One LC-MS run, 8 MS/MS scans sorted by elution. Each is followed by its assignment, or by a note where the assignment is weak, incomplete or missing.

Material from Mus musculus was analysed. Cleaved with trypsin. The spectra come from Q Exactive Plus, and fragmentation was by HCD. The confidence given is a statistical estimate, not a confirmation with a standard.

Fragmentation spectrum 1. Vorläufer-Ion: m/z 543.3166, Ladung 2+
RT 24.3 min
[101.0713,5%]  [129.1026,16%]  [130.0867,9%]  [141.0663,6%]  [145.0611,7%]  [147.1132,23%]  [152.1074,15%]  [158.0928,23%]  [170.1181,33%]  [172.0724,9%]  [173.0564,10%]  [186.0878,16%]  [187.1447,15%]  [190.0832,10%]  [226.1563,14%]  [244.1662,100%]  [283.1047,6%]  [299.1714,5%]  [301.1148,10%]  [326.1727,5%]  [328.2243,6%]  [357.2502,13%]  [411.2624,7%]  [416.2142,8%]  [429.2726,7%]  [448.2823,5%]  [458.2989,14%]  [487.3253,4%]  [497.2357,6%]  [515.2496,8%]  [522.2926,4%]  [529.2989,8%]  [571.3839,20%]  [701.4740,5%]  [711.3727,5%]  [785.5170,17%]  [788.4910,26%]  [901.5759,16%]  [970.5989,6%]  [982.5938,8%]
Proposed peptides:
1. DGQK[hydroxyisobutyryl]LTLPK 0.90
Elemental formula: C48H84N12O16
Calculated monoisotopic mass: 1084.6128 Da
Backbone bonds with an ion: 8 of 8
Species: Mus musculus
Ions assigned:
[101.0713,5%][immonium Q]  [129.1026,16%][y1-H2O]  [130.0867,9%][y1-NH3]  [141.0663,6%][?]  [145.0611,7%][a2]  [147.1132,23%][y1]  [152.1074,15%][?]  [158.0928,23%][int(GQ-CO)]  [170.1181,33%][?]  [172.0724,9%][?]  [173.0564,10%][b2]  [186.0878,16%][int(GQ)]  [187.1447,15%][?]  [190.0832,10%][?]  [226.1563,14%][y2-H2O]  [244.1662,100%][y2]  [283.1047,6%][b3-H2O]  [299.1714,5%][?]  [301.1148,10%][b3]  [326.1727,5%][?]  [328.2243,6%][int(K[hydroxyisobutyryl]L)]  [357.2502,13%][y3]  [411.2624,7%][int(K[hydroxyisobutyryl]LT-H2O)]  [416.2142,8%][?]  [429.2726,7%][int(K[hydroxyisobutyryl]LT)]  [448.2823,5%][y7-H2O++]  [458.2989,14%][y4]  [487.3253,4%][?]  [497.2357,6%][b4-H2O]  [515.2496,8%][b4]  [522.2926,4%][?]  [529.2989,8%][?]  [571.3839,20%][y5]  [701.4740,5%][?]  [711.3727,5%][b6-H2O]  [785.5170,17%][y6]  [788.4910,26%][?]  [901.5759,16%][?]  [970.5989,6%][y8]  [982.5938,8%][?]

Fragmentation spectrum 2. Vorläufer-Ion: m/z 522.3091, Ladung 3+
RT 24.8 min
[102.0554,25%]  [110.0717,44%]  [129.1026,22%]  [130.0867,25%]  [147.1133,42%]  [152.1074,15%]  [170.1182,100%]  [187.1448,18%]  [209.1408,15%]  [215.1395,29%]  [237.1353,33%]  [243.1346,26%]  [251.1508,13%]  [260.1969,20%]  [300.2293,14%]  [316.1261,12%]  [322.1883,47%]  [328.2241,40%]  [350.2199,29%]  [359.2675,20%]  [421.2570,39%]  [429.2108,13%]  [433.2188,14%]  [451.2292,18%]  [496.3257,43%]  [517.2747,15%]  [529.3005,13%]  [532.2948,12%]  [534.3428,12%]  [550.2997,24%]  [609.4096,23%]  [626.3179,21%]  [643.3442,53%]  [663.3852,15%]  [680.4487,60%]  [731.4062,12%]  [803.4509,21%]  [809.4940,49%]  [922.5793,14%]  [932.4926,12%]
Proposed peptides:
1. LK[hydroxyisobutyryl]GSGNLEAIHVIK 0.60
Ions assigned:
[102.0554,25%][immonium E]  [110.0717,44%][immonium H]  [129.1026,22%][y1-H2O]  [130.0867,25%][y1-NH3]  [147.1133,42%][y1]  [152.1074,15%][?]  [170.1182,100%][?]  [187.1448,18%][?]  [209.1408,15%][int(HV-CO)]  [215.1395,29%][int(LE-CO)]  [237.1353,33%][int(HV)]  [243.1346,26%][int(LE)]  [251.1508,13%][int(IH)]  [260.1969,20%][y2]  [300.2293,14%][a2]  [316.1261,12%][int(GSGN)]  [322.1883,47%][int(AIH)]  [328.2241,40%][b2]  [350.2199,29%][int(IHV)]  [359.2675,20%][y3]  [421.2570,39%][int(AIHV)]  [429.2108,13%][?]  [433.2188,14%][?]  [451.2292,18%][int(EAIH)]  [496.3257,43%][y4]  [517.2747,15%][?]  [529.3005,13%][b5]  [532.2948,12%][?]  [534.3428,12%][?]  [550.2997,24%][?]  [609.4096,23%][y5]  [626.3179,21%][b6-NH3]  [643.3442,53%][b6]  [663.3852,15%][?]  [680.4487,60%][y6]  [731.4062,12%][?]  [803.4509,21%][?]  [809.4940,49%][y7]  [922.5793,14%][y8]  [932.4926,12%][?]

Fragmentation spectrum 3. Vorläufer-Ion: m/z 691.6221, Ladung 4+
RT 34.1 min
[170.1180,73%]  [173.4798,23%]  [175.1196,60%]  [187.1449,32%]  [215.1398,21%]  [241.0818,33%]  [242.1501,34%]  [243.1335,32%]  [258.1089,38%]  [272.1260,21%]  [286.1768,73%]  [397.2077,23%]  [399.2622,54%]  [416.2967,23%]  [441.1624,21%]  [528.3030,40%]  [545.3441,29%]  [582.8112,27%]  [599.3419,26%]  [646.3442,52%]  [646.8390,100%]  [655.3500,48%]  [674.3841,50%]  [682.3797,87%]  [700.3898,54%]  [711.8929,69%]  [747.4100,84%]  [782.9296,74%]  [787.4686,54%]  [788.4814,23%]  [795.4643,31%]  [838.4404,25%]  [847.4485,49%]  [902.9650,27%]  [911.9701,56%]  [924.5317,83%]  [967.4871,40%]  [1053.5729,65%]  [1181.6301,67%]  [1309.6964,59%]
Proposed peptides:
1. AK[hydroxyisobutyryl]LEATLQEEAAIQQEHLEELKR 0.80
Ions assigned:
[170.1180,73%][?]  [173.4798,23%][?]  [175.1196,60%][y1]  [187.1449,32%][int(TL-CO)]  [215.1398,21%][int(TL)]  [241.0818,33%][?]  [242.1501,34%][int(LQ)]  [243.1335,32%][int(LE)]  [258.1089,38%][int(QE)]  [272.1260,21%][int(EAA)]  [286.1768,73%][b2]  [397.2077,23%][?]  [399.2622,54%][b3]  [416.2967,23%][y3]  [441.1624,21%][?]  [528.3030,40%][b4]  [545.3441,29%][y4]  [582.8112,27%][y9-NH3++]  [599.3419,26%][b5]  [646.3442,52%][y10-H2O++]  [646.8390,100%][y10-NH3++]  [655.3500,48%][y10++]  [674.3841,50%][y5]  [682.3797,87%][b6-H2O]  [700.3898,54%][b6]  [711.8929,69%][y11++]  [747.4100,84%][y12++]  [782.9296,74%][y13++]  [787.4686,54%][y6]  [788.4814,23%][?]  [795.4643,31%][b7-H2O]  [838.4404,25%][y14-H2O++]  [847.4485,49%][y14++]  [902.9650,27%][y15-H2O++]  [911.9701,56%][y15++]  [924.5317,83%][y7]  [967.4871,40%][y16-NH3++]  [1053.5729,65%][y8]  [1181.6301,67%][y9]  [1309.6964,59%][y10]

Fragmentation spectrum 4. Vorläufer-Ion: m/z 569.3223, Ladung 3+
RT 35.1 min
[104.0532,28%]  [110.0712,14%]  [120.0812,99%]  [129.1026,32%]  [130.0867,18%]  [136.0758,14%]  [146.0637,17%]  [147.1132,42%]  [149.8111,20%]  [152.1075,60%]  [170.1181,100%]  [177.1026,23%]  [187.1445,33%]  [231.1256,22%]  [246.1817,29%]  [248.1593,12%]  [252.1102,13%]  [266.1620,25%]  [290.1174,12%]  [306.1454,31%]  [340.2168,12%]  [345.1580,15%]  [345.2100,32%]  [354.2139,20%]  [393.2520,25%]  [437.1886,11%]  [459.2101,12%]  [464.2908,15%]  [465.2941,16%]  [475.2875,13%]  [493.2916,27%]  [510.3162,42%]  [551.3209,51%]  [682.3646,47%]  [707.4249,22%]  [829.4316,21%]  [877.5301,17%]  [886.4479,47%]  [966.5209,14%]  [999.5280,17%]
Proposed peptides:
1. KHNLK[hydroxyisobutyryl]LGFMSAFVK 0.90
Elemental formula: C80H128N20O19S
Calculated monoisotopic mass: 1704.9385 Da
Backbone bonds with an ion: 11 of 13
Species: Mus musculus
Ions assigned:
[104.0532,28%][immonium M]  [110.0712,14%][immonium H]  [120.0812,99%][immonium F]  [129.1026,32%][y1-H2O]  [130.0867,18%][y1-NH3]  [136.0758,14%][?]  [146.0637,17%][?]  [147.1132,42%][y1]  [149.8111,20%][?]  [152.1075,60%][?]  [170.1181,100%][?]  [177.1026,23%][?]  [187.1445,33%][?]  [231.1256,22%][?]  [246.1817,29%][y2]  [248.1593,12%][?]  [252.1102,13%][int(HN)]  [266.1620,25%][b2]  [290.1174,12%][int(MSA)]  [306.1454,31%][int(SAF)]  [340.2168,12%][?]  [345.1580,15%][?]  [345.2100,32%][b5-H2O++]  [354.2139,20%][b5++]  [393.2520,25%][y3]  [437.1886,11%][int(FMSA)]  [459.2101,12%][?]  [464.2908,15%][y4]  [465.2941,16%][a4]  [475.2875,13%][?]  [493.2916,27%][b4]  [510.3162,42%][?]  [551.3209,51%][y5]  [682.3646,47%][y6]  [707.4249,22%][b5]  [829.4316,21%][y7]  [877.5301,17%][b7]  [886.4479,47%][y8]  [966.5209,14%][?]  [999.5280,17%][y9]

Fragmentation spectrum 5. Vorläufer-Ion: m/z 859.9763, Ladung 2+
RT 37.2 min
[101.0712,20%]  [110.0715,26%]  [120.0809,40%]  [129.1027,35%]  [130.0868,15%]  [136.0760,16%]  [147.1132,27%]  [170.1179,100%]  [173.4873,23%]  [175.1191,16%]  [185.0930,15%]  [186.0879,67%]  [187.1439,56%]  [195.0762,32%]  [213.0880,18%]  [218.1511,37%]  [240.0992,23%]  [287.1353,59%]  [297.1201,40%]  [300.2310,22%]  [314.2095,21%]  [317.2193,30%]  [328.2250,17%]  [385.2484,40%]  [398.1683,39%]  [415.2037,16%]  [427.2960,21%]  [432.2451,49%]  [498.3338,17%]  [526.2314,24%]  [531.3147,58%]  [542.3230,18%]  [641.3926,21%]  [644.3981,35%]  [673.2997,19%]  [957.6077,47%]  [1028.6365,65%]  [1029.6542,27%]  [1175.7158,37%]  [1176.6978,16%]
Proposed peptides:
1. ETGQQFAVK[hydroxyisobutyryl]IVDVAK 0.90
Elemental formula: C77H127N19O25
Calculated monoisotopic mass: 1717.9251 Da
Backbone bonds with an ion: 9 of 14
Species: Mus musculus
Ions assigned:
[101.0712,20%][immonium Q]  [110.0715,26%][?]  [120.0809,40%][immonium F]  [129.1027,35%][y1-H2O]  [130.0868,15%][y1-NH3]  [136.0760,16%][?]  [147.1132,27%][y1]  [170.1179,100%][?]  [173.4873,23%][?]  [175.1191,16%][?]  [185.0930,15%][?]  [186.0879,67%][int(GQ)]  [187.1439,56%][?]  [195.0762,32%][?]  [213.0880,18%][b2-H2O]  [218.1511,37%][y2]  [240.0992,23%][?]  [287.1353,59%][int(TGQ)]  [297.1201,40%][?]  [300.2310,22%][int(K[hydroxyisobutyryl]I-CO)]  [314.2095,21%][int(VK[hydroxyisobutyryl])]  [317.2193,30%][y3]  [328.2250,17%][int(K[hydroxyisobutyryl]I)]  [385.2484,40%][int(AVK[hydroxyisobutyryl])]  [398.1683,39%][b4-H2O]  [415.2037,16%][?]  [427.2960,21%][int(VK[hydroxyisobutyryl]I)]  [432.2451,49%][y4]  [498.3338,17%][?]  [526.2314,24%][b5-H2O]  [531.3147,58%][y5]  [542.3230,18%][int(K[hydroxyisobutyryl]IVD)]  [641.3926,21%][?]  [644.3981,35%][y6]  [673.2997,19%][b6-H2O]  [957.6077,47%][y8]  [1028.6365,65%][y9]  [1029.6542,27%][?]  [1175.7158,37%][y10]  [1176.6978,16%][?]

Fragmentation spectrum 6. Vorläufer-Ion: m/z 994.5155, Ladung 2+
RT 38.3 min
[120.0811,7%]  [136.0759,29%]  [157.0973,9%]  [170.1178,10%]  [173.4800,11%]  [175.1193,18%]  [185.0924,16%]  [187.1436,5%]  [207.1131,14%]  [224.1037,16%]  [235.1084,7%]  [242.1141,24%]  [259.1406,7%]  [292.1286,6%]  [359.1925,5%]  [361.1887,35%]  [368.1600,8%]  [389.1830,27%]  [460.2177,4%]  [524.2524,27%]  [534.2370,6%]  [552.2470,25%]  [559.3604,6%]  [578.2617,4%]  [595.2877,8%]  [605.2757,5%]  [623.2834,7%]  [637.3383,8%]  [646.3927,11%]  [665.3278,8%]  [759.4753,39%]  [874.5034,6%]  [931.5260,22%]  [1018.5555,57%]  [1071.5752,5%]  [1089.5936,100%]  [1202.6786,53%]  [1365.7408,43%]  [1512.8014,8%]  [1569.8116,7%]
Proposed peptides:
1. YAPSGFYIASGDISGK[hydroxyisobutyryl]LR 0.90
Elemental formula: C91H138N22O28
Calculated monoisotopic mass: 1987.0051 Da
Backbone bonds with an ion: 12 of 17
Species: Mus musculus
Ions assigned:
[120.0811,7%][immonium F]  [136.0759,29%][immonium Y]  [157.0973,9%][int(PS-CO)]  [170.1178,10%][?]  [173.4800,11%][?]  [175.1193,18%][y1]  [185.0924,16%][int(PS)]  [187.1436,5%][?]  [207.1131,14%][a2]  [224.1037,16%][int(PSG-H2O)]  [235.1084,7%][b2]  [242.1141,24%][int(PSG)]  [259.1406,7%][?]  [292.1286,6%][int(SGF)]  [359.1925,5%][int(SGK[hydroxyisobutyryl])]  [361.1887,35%][?]  [368.1600,8%][int(GFY)]  [389.1830,27%][int(PSGF)]  [460.2177,4%][?]  [524.2524,27%][?]  [534.2370,6%][?]  [552.2470,25%][int(PSGFY)]  [559.3604,6%][y4]  [578.2617,4%][?]  [595.2877,8%][a6]  [605.2757,5%][b6-H2O]  [623.2834,7%][b6]  [637.3383,8%][?]  [646.3927,11%][y5]  [665.3278,8%][int(PSGFYI)]  [759.4753,39%][y6]  [874.5034,6%][y7]  [931.5260,22%][y8]  [1018.5555,57%][y9]  [1071.5752,5%][y10-H2O]  [1089.5936,100%][y10]  [1202.6786,53%][y11]  [1365.7408,43%][y12]  [1512.8014,8%][y13]  [1569.8116,7%][?]

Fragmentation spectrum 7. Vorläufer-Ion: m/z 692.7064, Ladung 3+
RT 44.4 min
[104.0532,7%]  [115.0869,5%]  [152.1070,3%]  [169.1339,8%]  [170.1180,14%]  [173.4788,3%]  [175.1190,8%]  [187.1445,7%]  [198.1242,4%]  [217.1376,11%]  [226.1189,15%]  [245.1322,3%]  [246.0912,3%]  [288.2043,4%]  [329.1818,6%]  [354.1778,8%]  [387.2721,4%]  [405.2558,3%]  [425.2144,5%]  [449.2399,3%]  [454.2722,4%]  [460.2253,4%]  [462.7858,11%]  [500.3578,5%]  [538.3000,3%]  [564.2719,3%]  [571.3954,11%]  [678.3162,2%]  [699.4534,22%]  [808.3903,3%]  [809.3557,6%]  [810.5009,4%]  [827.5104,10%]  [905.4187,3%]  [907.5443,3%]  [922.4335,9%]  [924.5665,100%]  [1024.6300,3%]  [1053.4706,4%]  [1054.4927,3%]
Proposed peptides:
1. IMDSFK[hydroxyisobutyryl]NMVPQQALVIR 0.90
Elemental formula: C92H154N24O26S2
Calculated monoisotopic mass: 2075.0908 Da
Backbone bonds with an ion: 12 of 16
Species: Mus musculus
Ions assigned:
[104.0532,7%][immonium M]  [115.0869,5%][?]  [152.1070,3%][?]  [169.1339,8%][?]  [170.1180,14%][?]  [173.4788,3%][?]  [175.1190,8%][y1]  [187.1445,7%][?]  [198.1242,4%][int(PQ-CO)]  [217.1376,11%][a2]  [226.1189,15%][int(PQ)]  [245.1322,3%][b2]  [246.0912,3%][int(NM)]  [288.2043,4%][y2]  [329.1818,6%][int(K[hydroxyisobutyryl]N)]  [354.1778,8%][int(PQQ)]  [387.2721,4%][y3]  [405.2558,3%][?]  [425.2144,5%][int(PQQA)]  [449.2399,3%][int(SFK[hydroxyisobutyryl])]  [454.2722,4%][y8-NH3++]  [460.2253,4%][int(K[hydroxyisobutyryl]NM)]  [462.7858,11%][y8++]  [500.3578,5%][y4]  [538.3000,3%][int(PQQAL)]  [564.2719,3%][?]  [571.3954,11%][y5]  [678.3162,2%][?]  [699.4534,22%][y6]  [808.3903,3%][b6]  [809.3557,6%][?]  [810.5009,4%][?]  [827.5104,10%][y7]  [905.4187,3%][b7-NH3]  [907.5443,3%][y8-NH3]  [922.4335,9%][b7]  [924.5665,100%][y8]  [1024.6300,3%][?]  [1053.4706,4%][b8]  [1054.4927,3%][?]

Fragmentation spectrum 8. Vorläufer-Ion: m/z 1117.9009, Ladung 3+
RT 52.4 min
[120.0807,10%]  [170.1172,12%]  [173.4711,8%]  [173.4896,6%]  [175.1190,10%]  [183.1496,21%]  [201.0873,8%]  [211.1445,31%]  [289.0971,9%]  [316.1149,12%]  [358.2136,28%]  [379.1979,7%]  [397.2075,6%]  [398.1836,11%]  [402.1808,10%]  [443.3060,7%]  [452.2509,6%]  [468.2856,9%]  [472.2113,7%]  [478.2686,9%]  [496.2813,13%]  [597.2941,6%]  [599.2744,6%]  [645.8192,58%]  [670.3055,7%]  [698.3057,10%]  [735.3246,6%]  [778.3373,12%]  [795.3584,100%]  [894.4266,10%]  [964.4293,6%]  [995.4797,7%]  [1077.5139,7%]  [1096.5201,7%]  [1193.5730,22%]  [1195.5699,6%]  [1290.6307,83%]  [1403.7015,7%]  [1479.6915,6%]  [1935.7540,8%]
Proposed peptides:
1. AEDASK[hydroxyisobutyryl]FELC[Carbamidomethyl]QLLPLFLPPTTVPPEC[Carbamidomethyl]HR 0.85
Elemental formula: C151H235N37O45S2
Calculated monoisotopic mass: 3350.6679 Da
Backbone bonds with an ion: 14 of 27
Species: Mus musculus
Ions assigned:
[120.0807,10%][immonium F]  [170.1172,12%][?]  [173.4711,8%][?]  [173.4896,6%][?]  [175.1190,10%][y1]  [183.1496,21%][int(LP-CO)]  [201.0873,8%][b2]  [211.1445,31%][int(LP)]  [289.0971,9%][int(C[Carbamidomethyl]Q)]  [316.1149,12%][b3]  [358.2136,28%][int(PLF)]  [379.1979,7%][?]  [397.2075,6%][int(PPTT)]  [398.1836,11%][y6++]  [402.1808,10%][int(LC[Carbamidomethyl]Q)]  [443.3060,7%][?]  [452.2509,6%][?]  [468.2856,9%][?]  [472.2113,7%][y3]  [478.2686,9%][?]  [496.2813,13%][int(PPTTV)]  [597.2941,6%][y10++]  [599.2744,6%][?]  [645.8192,58%][y11++]  [670.3055,7%][b6-H2O]  [698.3057,10%][y5]  [735.3246,6%][?]  [778.3373,12%][y6-NH3]  [795.3584,100%][y6]  [894.4266,10%][y7]  [964.4293,6%][b8]  [995.4797,7%][y8]  [1077.5139,7%][b9]  [1096.5201,7%][y9]  [1193.5730,22%][y10]  [1195.5699,6%][?]  [1290.6307,83%][y11]  [1403.7015,7%][y12]  [1479.6915,6%][?]  [1935.7540,8%][?]